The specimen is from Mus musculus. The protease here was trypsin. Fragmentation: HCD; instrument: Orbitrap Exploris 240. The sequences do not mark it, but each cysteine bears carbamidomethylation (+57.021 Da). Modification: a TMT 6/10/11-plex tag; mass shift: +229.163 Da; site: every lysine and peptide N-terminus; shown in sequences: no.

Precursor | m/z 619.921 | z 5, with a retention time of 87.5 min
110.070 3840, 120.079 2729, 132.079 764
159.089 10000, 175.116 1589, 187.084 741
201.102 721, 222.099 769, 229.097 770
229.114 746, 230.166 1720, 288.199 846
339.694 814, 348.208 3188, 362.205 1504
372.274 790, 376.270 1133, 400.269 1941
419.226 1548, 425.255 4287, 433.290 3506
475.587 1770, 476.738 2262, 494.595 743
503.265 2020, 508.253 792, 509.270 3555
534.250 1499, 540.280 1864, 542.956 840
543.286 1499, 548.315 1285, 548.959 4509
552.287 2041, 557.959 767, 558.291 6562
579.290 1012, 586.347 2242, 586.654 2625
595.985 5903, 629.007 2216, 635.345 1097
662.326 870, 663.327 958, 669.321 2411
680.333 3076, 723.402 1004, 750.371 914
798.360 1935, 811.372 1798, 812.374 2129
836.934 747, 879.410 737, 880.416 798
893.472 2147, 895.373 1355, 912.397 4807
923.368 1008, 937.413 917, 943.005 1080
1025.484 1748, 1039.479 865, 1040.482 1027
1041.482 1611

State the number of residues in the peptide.
The peptide is 21 residues long.

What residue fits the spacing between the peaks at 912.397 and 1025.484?
A residue mass of 113.084, that of leucine or isoleucine (L/I), matches the observed gap of 113.087.

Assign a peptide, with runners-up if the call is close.
1. GIWHNDN(deam)KTFLVWINEEDHLR, probability 0.95

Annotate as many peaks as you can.
- immonium H, 110.070
- immonium F, 120.079
- immonium W, 159.089
- y1, 175.116
- tag ion, 230.166
- y2, 288.199
- b4(2+), 362.205
- a2, 372.274
- b2, 400.269
- b5(2+), 419.226
- y3, 425.255
- b8(3+), 475.587
- b6(2+), 476.738
- b9(3+), 509.270
- b7(2+), 534.250
- y4, 540.280
- b10(3+), 558.291
- b3, 586.347
- b11(3+), 595.985
- b12(3+), 629.007
- y5, 669.321
- b4, 723.402
- y6, 798.360
- b10(2+), 836.934
- b11(2+), 893.472
- y7-17, 895.373
- y7, 912.397
- b12(2+), 943.005
- y8, 1025.484

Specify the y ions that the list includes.
y1, y2, y3, y4, y5, y6, y7 and y8.